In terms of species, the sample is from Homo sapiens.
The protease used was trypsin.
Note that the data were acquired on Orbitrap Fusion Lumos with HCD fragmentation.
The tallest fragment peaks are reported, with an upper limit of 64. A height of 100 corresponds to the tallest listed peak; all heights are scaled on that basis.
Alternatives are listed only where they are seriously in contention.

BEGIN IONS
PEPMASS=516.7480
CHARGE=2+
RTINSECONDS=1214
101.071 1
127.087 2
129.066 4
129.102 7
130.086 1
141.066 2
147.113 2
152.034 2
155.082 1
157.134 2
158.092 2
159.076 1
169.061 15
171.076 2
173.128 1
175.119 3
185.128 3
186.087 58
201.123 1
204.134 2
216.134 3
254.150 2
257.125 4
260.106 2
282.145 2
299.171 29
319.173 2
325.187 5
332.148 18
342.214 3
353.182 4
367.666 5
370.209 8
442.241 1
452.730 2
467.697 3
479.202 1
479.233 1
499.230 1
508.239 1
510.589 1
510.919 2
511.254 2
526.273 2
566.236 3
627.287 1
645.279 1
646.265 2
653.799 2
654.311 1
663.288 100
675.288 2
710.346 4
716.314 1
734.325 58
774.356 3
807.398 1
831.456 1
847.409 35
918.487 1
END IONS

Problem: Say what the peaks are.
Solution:
ion	m/z
y1	175.119
y3	319.173
y4	479.202
y5	566.236
y6	663.288
y6++	332.148
y7	734.325
y7++	367.666
y8	847.409
b2	186.087
b3	299.171
b4	370.209
y6-H2O	645.279
y6-NH3	646.265
y7-H2O	716.314
y9-H2O++	479.233
b2-NH3	169.061
b3-NH3	282.145
b4-NH3	353.182
a2	158.092
a4	342.214
prec-NH3++	508.239
internal IA-CO	157.134
internal IA	185.128
imm. Q	101.071

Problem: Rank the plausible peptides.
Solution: GQIAPSC(+57.02)GSR
Match confidence: 99%
Also possible: none close

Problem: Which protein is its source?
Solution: Fibrillin-1 (FBN1, P35555), residues 105 to 114.

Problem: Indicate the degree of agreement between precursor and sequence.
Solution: Theoretical m/z = 516.7482, thus error = -0.4 ppm.

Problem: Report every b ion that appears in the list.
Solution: b2, b3 and b4.

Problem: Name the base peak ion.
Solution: Peak at m/z 663.288, assigned y6: the last 6 residues (PSCGSR), charge 1+.